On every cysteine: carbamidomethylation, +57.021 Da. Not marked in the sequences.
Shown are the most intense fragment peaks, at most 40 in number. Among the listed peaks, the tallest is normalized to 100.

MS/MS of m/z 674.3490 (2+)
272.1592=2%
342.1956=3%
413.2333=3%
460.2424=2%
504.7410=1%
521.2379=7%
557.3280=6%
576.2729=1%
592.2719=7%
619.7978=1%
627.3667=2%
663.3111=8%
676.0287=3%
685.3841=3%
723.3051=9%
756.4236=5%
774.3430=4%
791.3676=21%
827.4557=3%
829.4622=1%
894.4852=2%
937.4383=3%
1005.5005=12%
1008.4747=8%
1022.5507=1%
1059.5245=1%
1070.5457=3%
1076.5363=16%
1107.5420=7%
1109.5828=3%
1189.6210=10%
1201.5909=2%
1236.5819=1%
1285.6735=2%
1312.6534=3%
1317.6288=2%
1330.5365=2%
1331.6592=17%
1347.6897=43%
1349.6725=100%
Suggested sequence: SAIAK[hydroxyisobutyryl]QAADQMK - 0.90
Modifications: hydroxyisobutyrylation on K5; Chemical formula: C56H98N16O20S; Mass error: -2.2 ppm; Share of listed intensity explained: 46%; Backbone bonds with an ion: 9 of 11; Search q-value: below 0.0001; Protein: Radixin (Rdx, P26043); Observed mass: 1346.683 Da; Order taken from the database: S1-A2, D9-Q10
Assigned peaks: 521.24 -> y4, 592.27 -> y5, 663.31 -> y6, 791.37 -> y7, 1005.50 -> y8, 1076.54 -> y9, 1189.62 -> y10, 272.16 -> b3, 557.33 -> b5, 685.38 -> b6, 756.42 -> b7, 827.46 -> b8, 1070.55 -> b10, 1201.59 -> b11, 774.34 -> y7-NH3, 1347.69 -> prec

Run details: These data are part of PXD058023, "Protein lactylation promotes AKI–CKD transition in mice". Sampled organism(s): Mus musculus. Experimental condition: material: kidney. Proteolysis: trypsin. Instrument = timsTOF Pro. Fragments with a clear isotope pattern were recalculated as singly charged ions.